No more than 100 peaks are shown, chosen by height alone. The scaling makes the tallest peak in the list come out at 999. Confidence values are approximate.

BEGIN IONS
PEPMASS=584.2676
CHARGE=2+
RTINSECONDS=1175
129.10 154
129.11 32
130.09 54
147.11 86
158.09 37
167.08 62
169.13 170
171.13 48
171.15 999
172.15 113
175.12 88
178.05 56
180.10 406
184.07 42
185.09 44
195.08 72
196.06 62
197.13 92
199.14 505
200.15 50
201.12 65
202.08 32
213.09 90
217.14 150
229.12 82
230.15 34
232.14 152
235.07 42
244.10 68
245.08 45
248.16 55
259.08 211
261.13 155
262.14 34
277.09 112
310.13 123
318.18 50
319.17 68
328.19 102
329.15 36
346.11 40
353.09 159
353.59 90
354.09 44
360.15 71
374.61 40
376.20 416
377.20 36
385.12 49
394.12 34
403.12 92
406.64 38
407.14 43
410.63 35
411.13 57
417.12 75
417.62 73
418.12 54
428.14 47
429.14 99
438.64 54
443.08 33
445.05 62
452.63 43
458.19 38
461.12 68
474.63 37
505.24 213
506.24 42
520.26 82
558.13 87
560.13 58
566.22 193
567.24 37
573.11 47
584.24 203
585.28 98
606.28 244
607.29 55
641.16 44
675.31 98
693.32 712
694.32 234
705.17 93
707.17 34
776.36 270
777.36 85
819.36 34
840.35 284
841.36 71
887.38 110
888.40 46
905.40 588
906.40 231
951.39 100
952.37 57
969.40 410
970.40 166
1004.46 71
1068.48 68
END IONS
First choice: VVEM(ox)STEGSGR
How sure: near certain, 99%
Chemical formula: C45H78N14O20S
Matched intensity: 59%
Bond coverage: 9 of 10
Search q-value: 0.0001
Precursor neutral mass: 1166.521 Da
Residues the ladder does not order: none
Annotated peaks: 129.11 Imm-R | 158.09 y_1-NH3 | 171.15 a_2 | 172.15 a_2 13C | 175.12 y_1 | 184.07 int GSG-H2O | 199.14 b_2 | 200.15 b_2 13C | 201.12 int VE-CO | 202.08 int GSG | 229.12 int VE | 232.14 y_2 | 235.07 int M(ox)S | 259.08 int EM(ox)-H2O | 277.09 int EM(ox) | 319.17 y_3 | 328.19 b_3 | 376.20 y_4 | 377.20 y_4 13C | 505.24 y_5 | 506.24 y_5 13C | 606.28 y_6 | 607.29 y_6 13C | 675.31 y_7-H2O | 693.32 y_7 | 694.32 y_7 13C | 776.36 y_8-CH4SO | 777.36 y_8-CH4SO 13C | 840.35 y_8 | 841.36 y_8 13C | 905.40 y_9-CH4SO | 906.40 y_9-CH4SO 13C | 951.39 y_9-H2O | 952.37 y_9-NH3 | 969.40 y_9 | 970.40 y_9 13C | 1004.46 y_10-CH4SO

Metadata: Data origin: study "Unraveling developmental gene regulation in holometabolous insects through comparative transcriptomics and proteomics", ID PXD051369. The sample is from Bombyx mori. Enzyme used for proteolysis: trypsin. The mass spectrometer used was Orbitrap Exploris 480, with HCD as the fragmentation method.